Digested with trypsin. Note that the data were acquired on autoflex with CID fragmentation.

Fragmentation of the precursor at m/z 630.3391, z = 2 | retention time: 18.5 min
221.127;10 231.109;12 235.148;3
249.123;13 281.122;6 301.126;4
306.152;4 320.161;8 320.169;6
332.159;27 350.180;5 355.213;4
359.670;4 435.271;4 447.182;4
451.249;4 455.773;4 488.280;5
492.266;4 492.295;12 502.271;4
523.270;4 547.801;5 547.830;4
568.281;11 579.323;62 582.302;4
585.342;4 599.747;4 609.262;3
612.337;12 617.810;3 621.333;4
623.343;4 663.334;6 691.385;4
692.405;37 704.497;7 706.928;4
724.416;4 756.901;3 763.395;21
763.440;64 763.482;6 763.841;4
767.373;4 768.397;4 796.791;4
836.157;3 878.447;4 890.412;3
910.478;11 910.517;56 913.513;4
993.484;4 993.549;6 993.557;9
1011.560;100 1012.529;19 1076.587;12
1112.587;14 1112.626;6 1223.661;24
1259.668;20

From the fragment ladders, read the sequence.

For the precursor at m/z 630.3391 in charge state 2+, the neutral mass is 1258.664 Da.

y ions, from the C-terminus, starting at water plus a proton (19.018):
y(n) 435.271: +416.253 = a gap, not read here
y(n) 492.295: +57.024 = G
y(n) 579.323: +87.028 = S
y(n) 692.405: +113.082 = L/I
y(n) 763.440: +71.035 = A
y(n) 910.517: +147.077 = F
y(n) 1011.560: +101.043 = T
y(n) 1112.626: +101.066 = T
Mass difference, last y ion to MH+: 147.04 = F

b ladder, read from the N-terminal end, beginning with a proton (1.007):
b2 249.123: +248.116 = a gap that could be F + T
b(n) 568.281: +319.158 = a gap that could be R + Y
b(n) 768.397: +200.116 = a gap that could be L/I + S, or T + V

From these steps alone: FTTFALSG{416.253}. Any L could be I.

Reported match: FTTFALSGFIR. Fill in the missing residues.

FIR weighs 416.254, for the gap of 416.253.
Its calculated mass is 1258.671 Da, and the precursor gives 1258.664.

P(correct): 0.99
Peak labels:
| m/z | ion |
|---|---|
| 435.271 | y3 |
| 492.295 | y4 |
| 579.323 | y5 |
| 692.405 | y6 |
| 763.440 | y7 |
| 910.517 | y8 |
| 1011.560 | y9 |
| 1112.626 | y10 |
| 249.123 | b2 |
| 568.281 | b5 |
| 768.397 | b7 |
| 993.549 | y9-H2O |
| 547.801 | y10-H2O++ |
| 231.109 | b2-H2O |
| 332.159 | b3-H2O |
| 221.127 | a2 |
| 621.333 | prec-H2O++ |
| 320.161 | internal TFA |